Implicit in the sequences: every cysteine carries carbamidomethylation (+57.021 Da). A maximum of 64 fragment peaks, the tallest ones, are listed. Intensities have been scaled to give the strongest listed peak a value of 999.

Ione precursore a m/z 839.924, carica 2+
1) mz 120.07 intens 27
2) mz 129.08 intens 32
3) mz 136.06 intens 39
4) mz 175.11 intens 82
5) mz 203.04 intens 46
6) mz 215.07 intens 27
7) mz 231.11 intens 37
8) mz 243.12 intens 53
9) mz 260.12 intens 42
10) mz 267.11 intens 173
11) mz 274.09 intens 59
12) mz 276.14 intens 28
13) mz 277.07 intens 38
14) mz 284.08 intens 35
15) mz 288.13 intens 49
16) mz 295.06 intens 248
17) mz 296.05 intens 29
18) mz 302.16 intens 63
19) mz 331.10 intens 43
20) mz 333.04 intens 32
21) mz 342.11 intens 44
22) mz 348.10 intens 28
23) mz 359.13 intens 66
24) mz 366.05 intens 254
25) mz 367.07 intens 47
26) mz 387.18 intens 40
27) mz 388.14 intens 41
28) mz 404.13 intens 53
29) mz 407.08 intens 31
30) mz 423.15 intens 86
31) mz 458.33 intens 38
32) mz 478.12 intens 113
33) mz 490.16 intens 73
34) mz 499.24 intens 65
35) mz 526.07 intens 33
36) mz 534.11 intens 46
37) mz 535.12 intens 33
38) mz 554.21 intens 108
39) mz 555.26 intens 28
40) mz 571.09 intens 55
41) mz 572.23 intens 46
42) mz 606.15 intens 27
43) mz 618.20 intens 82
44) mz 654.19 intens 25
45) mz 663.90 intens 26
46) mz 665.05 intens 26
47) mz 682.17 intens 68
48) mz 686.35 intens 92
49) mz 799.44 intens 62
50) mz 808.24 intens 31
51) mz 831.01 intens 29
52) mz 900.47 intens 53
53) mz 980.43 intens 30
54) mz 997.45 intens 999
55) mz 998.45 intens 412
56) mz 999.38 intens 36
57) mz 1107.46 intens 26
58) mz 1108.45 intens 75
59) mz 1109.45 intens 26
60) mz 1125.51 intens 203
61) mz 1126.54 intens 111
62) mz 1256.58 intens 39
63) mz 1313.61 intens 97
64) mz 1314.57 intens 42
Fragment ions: {"y(1) +R": 175.11, "y(2) +L": 288.13, "y(3) +V": 387.18, "y(4) +A": 458.33, "y(6) +NN": 686.35, "y(7) +L": 799.44, "y(8) +T": 900.47, "y(9) +P": 997.45, "y(9)++": 499.24, "y(10) +Q": 1125.51, "y(11) +M": 1256.58, "y(12) +G": 1313.61, "b(2) +M(+15.99)F": 295.06, "b(3) +A": 366.05, "b(4) +G": 423.15, "b(5) +M": 554.21, "b(6) +Q": 682.17, "b(10)": 1107.46, "y(9)-NH3": 980.43, "b(2)-H2O": 277.07, "b(3)-H2O": 348.10, "a(2)": 267.11, "a(5)": 526.07, "a(6)": 654.19, "prec-H2O++": 831.01, "b(3) 13C": 367.07, "y(9) 13C": 998.45, "y(10) 13C": 1126.54, "y(12) 13C": 1314.57}
Leading candidate: M(+15.99)FAGMQPTLNNAVLR - confident, 99%
Modifications: oxidation on M1 | Formula: C72H119N21O21S2 | Matched intensity: 70% | Bonds covered: 13 of 14 | From protein: Integrator complex subunit 5 (omd, Q9VFS6) | Measured neutral mass: 1677.833 Da

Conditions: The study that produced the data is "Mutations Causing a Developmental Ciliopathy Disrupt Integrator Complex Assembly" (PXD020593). The study's record names Drosophila melanogaster and Homo sapiens. Conditions of this sample: strain: S2. Proteolytic enzyme: trypsin. Data were collected on Orbitrap Fusion. Expect fragment mass errors of up to 0.5 m/z.